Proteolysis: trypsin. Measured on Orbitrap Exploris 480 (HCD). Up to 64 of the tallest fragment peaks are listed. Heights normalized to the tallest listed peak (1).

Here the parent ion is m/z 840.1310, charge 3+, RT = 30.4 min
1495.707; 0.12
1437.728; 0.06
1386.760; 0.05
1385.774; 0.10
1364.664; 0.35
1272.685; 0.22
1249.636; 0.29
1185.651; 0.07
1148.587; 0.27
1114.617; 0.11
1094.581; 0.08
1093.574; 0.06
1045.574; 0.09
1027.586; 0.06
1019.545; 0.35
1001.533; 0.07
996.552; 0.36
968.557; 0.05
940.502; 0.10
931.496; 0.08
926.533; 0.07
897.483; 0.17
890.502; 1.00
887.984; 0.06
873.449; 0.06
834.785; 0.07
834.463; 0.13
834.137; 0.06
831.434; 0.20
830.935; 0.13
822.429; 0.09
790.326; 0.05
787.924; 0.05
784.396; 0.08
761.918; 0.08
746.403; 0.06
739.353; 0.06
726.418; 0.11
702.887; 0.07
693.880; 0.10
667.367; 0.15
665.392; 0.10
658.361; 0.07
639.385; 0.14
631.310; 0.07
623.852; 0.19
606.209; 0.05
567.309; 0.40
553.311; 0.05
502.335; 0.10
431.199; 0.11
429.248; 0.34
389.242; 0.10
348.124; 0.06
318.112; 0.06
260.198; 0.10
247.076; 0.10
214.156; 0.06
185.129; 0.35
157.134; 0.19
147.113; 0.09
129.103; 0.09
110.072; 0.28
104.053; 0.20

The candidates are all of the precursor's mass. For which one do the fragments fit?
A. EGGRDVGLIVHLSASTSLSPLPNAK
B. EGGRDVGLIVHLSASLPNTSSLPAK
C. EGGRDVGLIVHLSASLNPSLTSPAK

Option A. A count of matched b and y ions gives 21 for A, 15 for B and 15 for C.

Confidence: very high
Peak identities:
imm(H)	110.072
y1-H2O+	129.103
y1+	147.113
y4+	429.248
b11++	567.309
b12++	623.852
y6+	639.385
b13-H2O++	658.361
b13++	667.367
b14-H2O++	693.880
b14++	702.887
y7+	726.418
b15++	746.403
y15++	761.918
b8+	784.396
b16-H2O++	787.924
b17-H2O++	831.434
b18-H2O++	887.984
b9+	897.483
y9+	926.533
b19-H2O++	931.496
b19++	940.502
a10+	968.557
b10+	996.552
y10+	1027.586
b21++	1045.574
y11+	1114.617
y12+	1185.651
y13+	1272.685
y14+	1385.774
b14-H2O+	1386.760